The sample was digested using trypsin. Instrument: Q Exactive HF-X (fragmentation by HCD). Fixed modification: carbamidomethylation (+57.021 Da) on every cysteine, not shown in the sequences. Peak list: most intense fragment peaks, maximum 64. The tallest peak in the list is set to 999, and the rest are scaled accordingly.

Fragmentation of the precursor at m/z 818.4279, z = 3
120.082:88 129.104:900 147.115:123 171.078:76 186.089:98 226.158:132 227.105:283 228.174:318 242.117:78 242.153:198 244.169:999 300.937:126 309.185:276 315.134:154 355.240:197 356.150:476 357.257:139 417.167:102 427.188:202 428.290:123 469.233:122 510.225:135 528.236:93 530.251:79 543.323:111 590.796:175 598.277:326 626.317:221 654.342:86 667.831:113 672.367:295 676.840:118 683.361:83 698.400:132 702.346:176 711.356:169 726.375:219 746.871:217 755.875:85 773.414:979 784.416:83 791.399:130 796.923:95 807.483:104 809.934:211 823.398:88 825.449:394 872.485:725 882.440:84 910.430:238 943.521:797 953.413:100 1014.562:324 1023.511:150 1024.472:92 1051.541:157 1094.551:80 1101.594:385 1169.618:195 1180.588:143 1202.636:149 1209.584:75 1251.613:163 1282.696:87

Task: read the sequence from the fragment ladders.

A neutral mass of 2452.262 Da follows from the precursor at m/z 818.4279 with charge 3+.

The y ions, taken from the C-terminus, build up from water plus a proton (19.018):
y1 147.115: +128.097 = K
y2 244.169: +97.054 = P
y3 357.257: +113.088 = L/I
y4 428.290: +71.033 = A
y5 543.323: +115.033 = D
y6 672.367: +129.044 = E
y7 773.414: +101.047 = T
y8 872.485: +99.071 = V
y9 943.521: +71.036 = A
y10 1014.562: +71.041 = A
y11 1101.594: +87.032 = S
y12 1202.636: +101.042 = T
From the last y ion to the intact peptide (MH+): 1250.63 = an open gap

b ladder as read from the N-terminus, with a proton (1.007) as the base:
b2 228.174: +227.167 = possibly K + V (order not shown)
b(n) 825.449: +597.275 = an open gap
b(n) 1051.541: +226.092 = possibly E + P (order not shown)
b(n) 1180.588: +129.047 = E
b(n) 1251.613: +71.025 = A

Partial sequence: (227.167 Da)(597.275 Da)(226.092 Da)EATSAAVTEDALPK. L = Leu or Ile.

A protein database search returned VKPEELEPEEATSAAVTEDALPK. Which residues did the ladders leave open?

227.167 = VK (calculated 227.163)
597.275 = PEELE (calculated 597.265)
226.092 = PE (calculated 226.095)
Peptide mass: 2452.222 Da (calculated).

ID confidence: 99%
Assignments: y1 +K = 147.115, y2 +P = 244.169, y3 +L = 357.257, y4 +A = 428.290, y5 +D = 543.323, y6 +E = 672.367, y7 +T = 773.414, y8 +V = 872.485, y9 +A = 943.521, y10 +A = 1014.562, y11 +S = 1101.594, y12 +T = 1202.636, b2 +VK = 228.174, b7 = 825.449, b9 +PE = 1051.541, b10 +E = 1180.588, b10^2+ = 590.796, b11 +A = 1251.613, b11^2+ = 626.317, b12^2+ +T = 676.840, b14^2+ +SA = 755.875, b15^2+ +A = 791.399, y1-H2O = 129.104, y2-H2O = 226.158, b12-H2O^2+ = 667.831, b13-H2O^2+ = 711.356, b14-H2O^2+ = 746.871, b17-H2O^2+ = 882.440, int(PE) = 227.105, int(PEE) = 356.150, int(TEDA) = 417.167, int(PEEA) = 427.188, int(PEEL) = 469.233, int(PEEAT) = 528.236, int(PEELE) = 598.277
Probably mixed in: IQLIGSQLTSGHGIGR (2+, m/z 818.97): b2 = 242.153, b3 = 355.240, y8 = 784.416, y12 = 1169.618, y13 = 1282.696